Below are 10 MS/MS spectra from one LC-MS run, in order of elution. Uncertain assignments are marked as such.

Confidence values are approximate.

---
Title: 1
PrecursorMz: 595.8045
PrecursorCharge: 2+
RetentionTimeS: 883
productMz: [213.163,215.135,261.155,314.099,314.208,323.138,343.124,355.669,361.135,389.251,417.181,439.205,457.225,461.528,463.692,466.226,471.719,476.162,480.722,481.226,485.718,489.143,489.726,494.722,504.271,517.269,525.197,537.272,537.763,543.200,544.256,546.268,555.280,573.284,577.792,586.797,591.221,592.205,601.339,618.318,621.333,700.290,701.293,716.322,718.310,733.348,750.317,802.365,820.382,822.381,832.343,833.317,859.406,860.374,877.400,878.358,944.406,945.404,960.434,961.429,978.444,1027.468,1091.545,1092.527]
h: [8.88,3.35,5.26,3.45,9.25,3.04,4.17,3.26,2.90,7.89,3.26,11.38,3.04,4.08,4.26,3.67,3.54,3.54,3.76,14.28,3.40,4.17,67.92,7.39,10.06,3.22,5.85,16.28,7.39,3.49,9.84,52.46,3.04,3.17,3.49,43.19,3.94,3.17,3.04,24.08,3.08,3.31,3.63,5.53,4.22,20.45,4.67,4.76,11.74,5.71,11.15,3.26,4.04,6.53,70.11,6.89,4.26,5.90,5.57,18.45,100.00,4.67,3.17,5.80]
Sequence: unknown

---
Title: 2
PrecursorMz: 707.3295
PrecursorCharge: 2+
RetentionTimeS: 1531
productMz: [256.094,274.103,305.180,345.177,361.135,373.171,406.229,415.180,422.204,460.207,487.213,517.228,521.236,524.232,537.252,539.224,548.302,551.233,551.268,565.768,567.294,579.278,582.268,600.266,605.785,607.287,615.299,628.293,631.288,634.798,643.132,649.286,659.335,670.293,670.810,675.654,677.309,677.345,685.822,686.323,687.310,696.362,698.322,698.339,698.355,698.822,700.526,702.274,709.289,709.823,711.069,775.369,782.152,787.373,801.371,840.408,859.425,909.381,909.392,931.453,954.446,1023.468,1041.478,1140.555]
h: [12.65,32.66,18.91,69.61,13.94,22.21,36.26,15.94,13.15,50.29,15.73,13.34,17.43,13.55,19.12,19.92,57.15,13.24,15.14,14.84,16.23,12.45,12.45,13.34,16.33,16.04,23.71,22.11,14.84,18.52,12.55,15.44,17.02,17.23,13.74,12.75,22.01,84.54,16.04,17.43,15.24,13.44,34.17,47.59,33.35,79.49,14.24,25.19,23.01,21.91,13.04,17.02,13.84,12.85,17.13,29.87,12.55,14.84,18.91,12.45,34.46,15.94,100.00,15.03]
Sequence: unidentified

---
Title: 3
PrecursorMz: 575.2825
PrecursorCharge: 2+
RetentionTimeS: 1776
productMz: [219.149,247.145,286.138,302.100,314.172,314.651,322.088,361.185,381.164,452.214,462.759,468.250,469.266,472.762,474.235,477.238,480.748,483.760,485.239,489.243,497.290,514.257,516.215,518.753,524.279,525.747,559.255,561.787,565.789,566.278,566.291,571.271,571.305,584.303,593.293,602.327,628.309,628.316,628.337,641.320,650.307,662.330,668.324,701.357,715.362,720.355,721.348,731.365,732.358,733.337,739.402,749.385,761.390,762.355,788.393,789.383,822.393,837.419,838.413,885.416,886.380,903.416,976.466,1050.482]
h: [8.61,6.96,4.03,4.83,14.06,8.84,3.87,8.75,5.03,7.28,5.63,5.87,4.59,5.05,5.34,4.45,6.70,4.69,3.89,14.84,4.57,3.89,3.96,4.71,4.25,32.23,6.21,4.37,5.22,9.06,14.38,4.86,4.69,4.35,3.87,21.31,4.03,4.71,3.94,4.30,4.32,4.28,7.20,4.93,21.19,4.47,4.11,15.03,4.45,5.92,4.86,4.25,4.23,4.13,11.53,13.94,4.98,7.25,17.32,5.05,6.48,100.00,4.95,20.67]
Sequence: unidentified

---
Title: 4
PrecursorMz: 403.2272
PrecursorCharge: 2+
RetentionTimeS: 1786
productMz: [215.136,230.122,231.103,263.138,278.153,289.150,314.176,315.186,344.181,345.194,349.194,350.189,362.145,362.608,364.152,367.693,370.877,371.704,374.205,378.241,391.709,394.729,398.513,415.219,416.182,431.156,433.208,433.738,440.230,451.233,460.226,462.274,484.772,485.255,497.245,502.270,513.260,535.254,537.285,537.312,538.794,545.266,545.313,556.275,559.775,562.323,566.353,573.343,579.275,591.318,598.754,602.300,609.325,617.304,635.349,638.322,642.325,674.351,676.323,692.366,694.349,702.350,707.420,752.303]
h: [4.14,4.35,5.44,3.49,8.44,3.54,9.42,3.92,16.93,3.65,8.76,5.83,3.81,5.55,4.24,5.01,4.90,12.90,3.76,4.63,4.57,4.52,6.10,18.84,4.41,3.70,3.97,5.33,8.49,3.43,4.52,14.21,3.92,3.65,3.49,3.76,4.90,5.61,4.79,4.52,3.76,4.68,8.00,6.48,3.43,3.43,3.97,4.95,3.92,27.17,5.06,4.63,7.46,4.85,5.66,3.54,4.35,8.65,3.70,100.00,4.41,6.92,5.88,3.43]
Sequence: LETLAMK [0.45]; none of these [0.55]
Annotated peaks: y2 (278.153); y3 (349.194); y4 (462.274); y6 (692.366); b3 (344.181); y5-H2O (545.313); y6-H2O (674.351); a2 (215.136); int. ETLA (415.219)

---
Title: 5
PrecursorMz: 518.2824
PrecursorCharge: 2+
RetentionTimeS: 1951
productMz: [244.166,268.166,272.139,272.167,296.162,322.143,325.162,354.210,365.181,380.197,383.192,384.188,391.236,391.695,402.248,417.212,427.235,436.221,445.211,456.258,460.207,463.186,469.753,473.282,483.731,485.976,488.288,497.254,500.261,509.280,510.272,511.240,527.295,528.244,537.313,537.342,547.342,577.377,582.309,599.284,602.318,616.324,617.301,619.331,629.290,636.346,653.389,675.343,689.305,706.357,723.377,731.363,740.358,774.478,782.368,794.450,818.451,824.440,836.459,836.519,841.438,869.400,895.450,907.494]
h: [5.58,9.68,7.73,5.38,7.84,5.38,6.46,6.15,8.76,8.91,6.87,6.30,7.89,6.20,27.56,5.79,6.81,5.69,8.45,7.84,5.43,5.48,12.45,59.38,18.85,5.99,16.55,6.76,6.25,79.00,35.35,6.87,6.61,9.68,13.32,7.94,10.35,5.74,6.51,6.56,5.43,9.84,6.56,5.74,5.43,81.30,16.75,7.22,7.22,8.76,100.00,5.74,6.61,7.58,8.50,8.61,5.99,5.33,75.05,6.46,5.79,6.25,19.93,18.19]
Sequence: no reliable match

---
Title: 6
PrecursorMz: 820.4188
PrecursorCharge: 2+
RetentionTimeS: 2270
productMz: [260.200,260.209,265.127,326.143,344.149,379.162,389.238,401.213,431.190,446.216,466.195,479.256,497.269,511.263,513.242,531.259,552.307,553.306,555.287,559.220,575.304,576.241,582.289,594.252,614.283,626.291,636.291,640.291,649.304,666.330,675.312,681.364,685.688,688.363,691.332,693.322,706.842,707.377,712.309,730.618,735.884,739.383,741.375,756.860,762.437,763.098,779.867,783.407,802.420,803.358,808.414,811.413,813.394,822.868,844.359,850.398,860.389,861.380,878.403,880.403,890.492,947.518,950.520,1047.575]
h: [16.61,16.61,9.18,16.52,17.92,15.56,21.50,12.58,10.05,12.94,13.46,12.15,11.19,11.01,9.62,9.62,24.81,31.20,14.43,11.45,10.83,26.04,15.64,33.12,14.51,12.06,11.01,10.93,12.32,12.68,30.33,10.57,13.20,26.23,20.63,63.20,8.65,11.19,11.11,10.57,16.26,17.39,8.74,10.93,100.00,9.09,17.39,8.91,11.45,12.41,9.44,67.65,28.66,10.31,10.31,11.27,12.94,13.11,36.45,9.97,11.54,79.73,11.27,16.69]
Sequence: no confident match

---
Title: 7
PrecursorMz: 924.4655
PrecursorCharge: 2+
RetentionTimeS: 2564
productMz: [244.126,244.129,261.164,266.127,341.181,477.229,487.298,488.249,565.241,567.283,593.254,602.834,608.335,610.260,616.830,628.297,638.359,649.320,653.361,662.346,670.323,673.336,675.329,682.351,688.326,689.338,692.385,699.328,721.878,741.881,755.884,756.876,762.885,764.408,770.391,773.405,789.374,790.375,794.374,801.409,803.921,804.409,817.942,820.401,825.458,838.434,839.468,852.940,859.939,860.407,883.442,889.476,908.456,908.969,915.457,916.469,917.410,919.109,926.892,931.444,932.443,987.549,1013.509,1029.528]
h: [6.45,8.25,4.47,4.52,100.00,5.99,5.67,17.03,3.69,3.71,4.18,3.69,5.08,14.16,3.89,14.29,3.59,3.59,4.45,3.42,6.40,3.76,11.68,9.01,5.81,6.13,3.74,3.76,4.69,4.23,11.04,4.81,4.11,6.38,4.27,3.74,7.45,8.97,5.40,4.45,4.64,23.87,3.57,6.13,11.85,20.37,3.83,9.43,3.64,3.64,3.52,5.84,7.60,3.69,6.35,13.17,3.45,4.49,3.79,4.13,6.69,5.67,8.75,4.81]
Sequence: not identified

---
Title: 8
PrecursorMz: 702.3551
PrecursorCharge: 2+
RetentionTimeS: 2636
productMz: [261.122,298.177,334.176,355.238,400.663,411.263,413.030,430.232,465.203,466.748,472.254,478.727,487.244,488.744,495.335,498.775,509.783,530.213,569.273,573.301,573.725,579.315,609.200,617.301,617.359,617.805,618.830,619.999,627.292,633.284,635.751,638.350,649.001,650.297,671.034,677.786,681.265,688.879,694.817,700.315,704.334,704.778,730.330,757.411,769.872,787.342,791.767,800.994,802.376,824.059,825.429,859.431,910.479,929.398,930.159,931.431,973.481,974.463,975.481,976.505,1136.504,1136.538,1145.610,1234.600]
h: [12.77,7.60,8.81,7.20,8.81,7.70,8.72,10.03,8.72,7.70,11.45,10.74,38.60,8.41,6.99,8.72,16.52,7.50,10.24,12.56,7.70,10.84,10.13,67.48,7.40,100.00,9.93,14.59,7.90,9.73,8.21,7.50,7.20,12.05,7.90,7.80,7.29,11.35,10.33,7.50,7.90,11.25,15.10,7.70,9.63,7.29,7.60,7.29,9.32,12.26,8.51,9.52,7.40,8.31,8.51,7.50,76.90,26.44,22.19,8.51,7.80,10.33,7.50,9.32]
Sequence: not identified

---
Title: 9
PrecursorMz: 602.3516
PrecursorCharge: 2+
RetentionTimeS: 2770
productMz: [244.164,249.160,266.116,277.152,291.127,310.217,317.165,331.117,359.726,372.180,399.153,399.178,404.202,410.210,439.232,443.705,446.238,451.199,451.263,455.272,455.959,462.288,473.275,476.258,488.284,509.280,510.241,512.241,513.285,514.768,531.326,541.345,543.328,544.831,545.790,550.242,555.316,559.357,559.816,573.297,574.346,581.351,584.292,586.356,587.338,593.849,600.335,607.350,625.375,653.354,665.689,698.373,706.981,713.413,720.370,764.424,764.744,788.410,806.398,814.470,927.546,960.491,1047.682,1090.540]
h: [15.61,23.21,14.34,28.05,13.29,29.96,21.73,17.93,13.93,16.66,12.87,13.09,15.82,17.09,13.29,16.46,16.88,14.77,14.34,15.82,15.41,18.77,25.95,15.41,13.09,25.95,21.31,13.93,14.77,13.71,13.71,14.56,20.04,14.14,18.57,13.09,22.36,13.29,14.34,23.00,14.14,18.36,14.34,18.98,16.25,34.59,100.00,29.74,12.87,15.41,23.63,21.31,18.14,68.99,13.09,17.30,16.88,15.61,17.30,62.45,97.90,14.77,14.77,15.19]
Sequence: YILTLPVGAEK [0.85]; none of these [0.15]
Calculated monoisotopic mass: 1202.6911 Da | Cleavages seen: 4 of 10 | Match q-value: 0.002 | Stretches of unproven order: Y1-I2, P6-K11
Annotated peaks: y6 (600.335); y7 (713.413); y8 (814.470); y9 (927.546); b2 (277.152); y9-H2O 2+ (455.272); b4-H2O (473.275); b5-H2O (586.356); a2 (249.160); p-NH3 2+ (593.849)

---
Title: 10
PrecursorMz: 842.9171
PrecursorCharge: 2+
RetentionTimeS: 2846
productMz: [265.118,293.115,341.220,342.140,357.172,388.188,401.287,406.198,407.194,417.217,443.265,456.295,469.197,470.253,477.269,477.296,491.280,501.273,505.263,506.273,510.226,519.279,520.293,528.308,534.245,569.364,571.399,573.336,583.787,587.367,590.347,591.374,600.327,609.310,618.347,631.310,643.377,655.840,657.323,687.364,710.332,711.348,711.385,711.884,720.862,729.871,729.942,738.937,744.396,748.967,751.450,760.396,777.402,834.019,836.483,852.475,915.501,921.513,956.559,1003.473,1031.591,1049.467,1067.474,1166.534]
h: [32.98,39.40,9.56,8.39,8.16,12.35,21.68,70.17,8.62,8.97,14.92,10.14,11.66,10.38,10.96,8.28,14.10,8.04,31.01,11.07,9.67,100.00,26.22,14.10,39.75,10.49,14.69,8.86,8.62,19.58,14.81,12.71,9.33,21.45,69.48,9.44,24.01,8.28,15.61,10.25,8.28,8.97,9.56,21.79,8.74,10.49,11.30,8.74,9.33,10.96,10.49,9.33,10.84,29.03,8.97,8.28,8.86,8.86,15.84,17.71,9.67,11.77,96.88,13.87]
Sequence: EYILVPEMTVTM(ox)DK [0.85]; none of these [0.15]
Calculated monoisotopic mass: 1683.8099 Da | Cleavages seen: 6 of 13 | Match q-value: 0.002 | Stretches of unproven order: E1-Y2, P6-M8, T9-V10, T11-K14
Annotated peaks: y4 (510.226); y6 (710.332); y9 (1067.474); y9 2+ (534.245); y10 (1166.534); b2 (293.115); b3 (406.198); b4 (519.279); b5 (618.347); y9-CH4SO (1003.473); y9-H2O (1049.467); y11-H2O 2+ (631.310); b3-H2O (388.188); b4-H2O (501.273); a2 (265.118)

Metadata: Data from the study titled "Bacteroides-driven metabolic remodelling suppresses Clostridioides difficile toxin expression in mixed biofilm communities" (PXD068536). Sample origin: Phocaeicola dorei CL02T00C15. The study asks how Bacteroides species change Clostridioides difficile toxin expression in mixed biofilms. Proteomics compares Phocaeicola (Bacteroides) dorei biofilms grown alone with biofilms co-cultured with C. difficile, three biological replicates each. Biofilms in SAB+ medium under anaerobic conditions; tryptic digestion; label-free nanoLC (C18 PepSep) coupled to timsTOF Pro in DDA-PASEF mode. The sample: strain: CL02T00C15; medium: SAB+ broth. Proteolysis: trypsin. Tandem mass spectra were obtained on timsTOF Pro.